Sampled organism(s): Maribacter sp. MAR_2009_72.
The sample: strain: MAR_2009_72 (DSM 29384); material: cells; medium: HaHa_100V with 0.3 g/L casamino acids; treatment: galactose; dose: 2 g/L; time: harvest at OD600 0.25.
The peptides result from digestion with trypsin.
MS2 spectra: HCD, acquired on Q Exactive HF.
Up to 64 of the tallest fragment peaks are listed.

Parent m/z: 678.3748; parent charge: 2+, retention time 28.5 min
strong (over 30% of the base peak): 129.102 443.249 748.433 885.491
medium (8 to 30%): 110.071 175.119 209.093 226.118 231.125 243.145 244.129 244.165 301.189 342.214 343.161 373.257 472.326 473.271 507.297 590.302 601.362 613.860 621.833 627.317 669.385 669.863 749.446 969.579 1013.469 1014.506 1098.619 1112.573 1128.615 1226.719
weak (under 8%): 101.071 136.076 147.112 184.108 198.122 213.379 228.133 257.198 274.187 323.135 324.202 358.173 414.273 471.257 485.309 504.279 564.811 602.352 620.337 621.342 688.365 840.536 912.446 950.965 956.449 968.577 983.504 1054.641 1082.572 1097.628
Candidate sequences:
1) INDKHFEVVVR: firm, 99%
Modified residues: none | Molecular formula: C61H98N18O17 | Explained intensity: 47% | Bonds covered: 10 of 10 | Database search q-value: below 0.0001 | Measured neutral mass: 1354.735 Da | Order not shown by the fragments: none
What each peak is: immonium H 110.071; y1 175.119; b2 228.133; internal DK 244.129; y2 274.187; y5²⁺ 301.189; b3 343.161; internal NDK 358.173; y3 373.257; y7²⁺ 443.249; b4 471.257; y4 472.326; y8²⁺ 507.297; y9²⁺ 564.811; b5-H2O 590.302; y5 601.362; y10²⁺ 621.833; parent-NH3²⁺ 669.863; y6 748.433; y7 885.491; b8 983.504; b9 1082.572; y9 1128.615